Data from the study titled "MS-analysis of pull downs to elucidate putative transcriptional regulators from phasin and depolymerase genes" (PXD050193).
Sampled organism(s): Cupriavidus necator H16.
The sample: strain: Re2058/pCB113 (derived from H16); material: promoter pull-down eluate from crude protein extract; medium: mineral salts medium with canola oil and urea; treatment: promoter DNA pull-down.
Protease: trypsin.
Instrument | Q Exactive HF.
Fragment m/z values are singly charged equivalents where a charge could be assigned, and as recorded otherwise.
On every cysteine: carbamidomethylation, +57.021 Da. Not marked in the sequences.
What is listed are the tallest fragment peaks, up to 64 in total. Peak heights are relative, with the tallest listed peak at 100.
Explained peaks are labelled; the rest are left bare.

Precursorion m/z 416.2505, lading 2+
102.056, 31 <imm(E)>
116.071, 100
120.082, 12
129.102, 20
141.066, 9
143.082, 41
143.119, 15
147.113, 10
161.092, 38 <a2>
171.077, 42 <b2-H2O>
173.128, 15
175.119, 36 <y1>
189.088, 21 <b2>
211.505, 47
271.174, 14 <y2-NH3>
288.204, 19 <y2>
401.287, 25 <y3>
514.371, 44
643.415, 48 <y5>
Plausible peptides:
  TSLELLR (95%)
Elemental formula: C36H66N10O12
Calculated mass: 830.4862 Da
Matched intensity: 47%
Measured neutral mass: 830.486 Da
Order not shown by the fragments: T1-S2, L3-E4